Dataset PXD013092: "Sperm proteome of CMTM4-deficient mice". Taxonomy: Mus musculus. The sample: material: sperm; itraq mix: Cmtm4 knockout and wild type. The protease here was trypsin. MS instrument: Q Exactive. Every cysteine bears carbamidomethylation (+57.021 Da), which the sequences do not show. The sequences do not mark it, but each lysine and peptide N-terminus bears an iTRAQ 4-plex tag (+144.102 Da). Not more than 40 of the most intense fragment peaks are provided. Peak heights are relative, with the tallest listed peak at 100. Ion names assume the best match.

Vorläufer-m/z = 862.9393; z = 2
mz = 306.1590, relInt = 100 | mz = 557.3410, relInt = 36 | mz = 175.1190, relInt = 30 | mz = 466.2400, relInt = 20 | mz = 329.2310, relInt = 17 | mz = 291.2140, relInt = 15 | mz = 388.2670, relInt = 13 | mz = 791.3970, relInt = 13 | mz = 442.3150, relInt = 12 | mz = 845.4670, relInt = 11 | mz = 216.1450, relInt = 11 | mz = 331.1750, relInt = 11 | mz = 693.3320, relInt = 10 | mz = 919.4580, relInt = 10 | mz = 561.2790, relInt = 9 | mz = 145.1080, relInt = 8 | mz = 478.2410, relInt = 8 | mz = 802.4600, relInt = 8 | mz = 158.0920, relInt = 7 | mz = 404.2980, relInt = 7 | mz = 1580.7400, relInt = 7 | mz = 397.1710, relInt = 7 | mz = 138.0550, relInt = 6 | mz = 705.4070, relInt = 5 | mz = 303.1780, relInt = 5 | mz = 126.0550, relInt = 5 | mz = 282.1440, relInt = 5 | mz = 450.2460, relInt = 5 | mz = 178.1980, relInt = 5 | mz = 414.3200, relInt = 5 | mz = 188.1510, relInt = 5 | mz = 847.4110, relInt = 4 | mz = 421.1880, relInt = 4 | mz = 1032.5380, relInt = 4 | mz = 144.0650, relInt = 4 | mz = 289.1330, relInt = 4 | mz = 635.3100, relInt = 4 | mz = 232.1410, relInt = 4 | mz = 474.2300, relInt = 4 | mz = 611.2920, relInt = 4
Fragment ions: {"tag ion": 145.1080, "y1-NH3": 158.0920, "y1": 175.1190, "y2": 232.1410, "a2": 303.1780, "b2": 331.1750, "a3": 450.2460, "b3": 478.2410, "b4-H2O": 561.2790, "y7": 635.3100, "b5": 693.3320, "y9": 791.3970, "y10": 919.4580, "y11": 1032.5380}
Ranked matches:
* GEFTNLQGVSAASSGR (prob. 0.99)
Chemical formula: C69[13C]3H117N22[15N]O26
Calculated monoisotopic mass: 1723.8611 Da
Precursor error: +1.7 ppm
Share of listed intensity explained: 29%
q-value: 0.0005
Source protein: Tripartite motif-containing protein 3 (Trim3, Q9R1R2)
Position in protein: 484-499
Precursor neutral mass: 1723.864 Da
Order not fixed by the main ion series: G1-E2, T4-N5, G8-V9, S10-S14